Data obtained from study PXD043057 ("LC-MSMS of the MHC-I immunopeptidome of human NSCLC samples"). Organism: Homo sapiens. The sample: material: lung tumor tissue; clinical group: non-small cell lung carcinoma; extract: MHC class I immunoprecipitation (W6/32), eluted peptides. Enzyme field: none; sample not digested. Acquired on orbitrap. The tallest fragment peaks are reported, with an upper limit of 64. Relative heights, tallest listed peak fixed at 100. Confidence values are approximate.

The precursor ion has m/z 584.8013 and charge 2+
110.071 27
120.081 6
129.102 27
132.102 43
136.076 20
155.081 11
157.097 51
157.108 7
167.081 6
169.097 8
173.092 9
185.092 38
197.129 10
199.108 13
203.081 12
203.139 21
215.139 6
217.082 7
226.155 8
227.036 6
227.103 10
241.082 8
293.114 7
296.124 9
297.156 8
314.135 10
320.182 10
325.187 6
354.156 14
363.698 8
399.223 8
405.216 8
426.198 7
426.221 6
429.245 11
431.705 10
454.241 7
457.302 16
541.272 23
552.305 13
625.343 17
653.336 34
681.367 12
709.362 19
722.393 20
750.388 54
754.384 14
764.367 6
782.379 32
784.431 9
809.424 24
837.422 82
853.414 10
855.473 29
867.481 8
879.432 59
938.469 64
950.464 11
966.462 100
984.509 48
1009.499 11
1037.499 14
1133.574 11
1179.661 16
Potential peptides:
#1 SPEARPAQEAL	0.99
Modifications: none
Formula: C49H81N15O18
Calculated mass: 1167.5884 Da
Explained intensity: 54%
Bonds covered: 8 of 10
Residues whose order the peaks leave open: S1-P2, P6-A7
Fragment annotation: [(966.462, "b9"), (837.422, "b8"), (938.469, "a9"), (157.097, "a2"), (984.509, "y9"), (132.102, "y1"), (185.092, "b2"), (855.473, "y8"), (809.424, "a8"), (541.272, "b5"), (203.139, "y2"), (709.362, "b7"), (1037.499, "b10"), (199.108, "internal PE-CO"), (681.367, "a7"), (1009.499, "a10"), (314.135, "b3"), (227.103, "internal PE"), (296.124, "b3-H2O"), (784.431, "y7"), (297.156, "internal PAQ"), (169.097, "internal PA"), (454.241, "internal PEAR"), (426.198, "internal PAQE"), (167.081, "b2-H2O")]